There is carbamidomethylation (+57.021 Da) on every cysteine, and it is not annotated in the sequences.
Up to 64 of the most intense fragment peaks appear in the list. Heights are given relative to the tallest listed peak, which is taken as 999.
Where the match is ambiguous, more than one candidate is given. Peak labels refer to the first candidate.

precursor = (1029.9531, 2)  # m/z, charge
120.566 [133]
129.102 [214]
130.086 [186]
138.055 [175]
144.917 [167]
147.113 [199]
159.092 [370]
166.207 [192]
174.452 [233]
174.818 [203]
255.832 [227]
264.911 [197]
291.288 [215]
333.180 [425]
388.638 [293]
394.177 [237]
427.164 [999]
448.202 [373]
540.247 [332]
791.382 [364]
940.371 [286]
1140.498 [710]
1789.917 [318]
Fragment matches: 129.102 y1-H2O; 130.086 y1-NH3; 147.113 y1; 159.092 immonium W; 333.180 y3; 427.164 b3; 448.202 y4; 540.247 b4; 791.382 y7; 1140.498 y10
Possible sequences: {"[Gln->pyro-Glu]-QEWLANGHGEYTEIDGEK": 0.90}
PTMs: cyclisation to pyroglutamate on the N-terminus
Theoretical neutral mass: 2057.8967 Da
Intensity explained: 59%
Cleavages seen: 7 of 17
Observed mass: 2057.892 Da
Order not fixed by the main ion series: Q1-W3, A5-H8, G9-Y11, T12-I14, G16-E17

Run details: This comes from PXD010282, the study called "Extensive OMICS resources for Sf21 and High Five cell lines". The study's record names Spodoptera frugiperda and Trichoplusia ni. Cleavage enzyme: trypsin. Peaks come from MaxQuant's processed lists, in which most multiply charged fragments are given as 1+.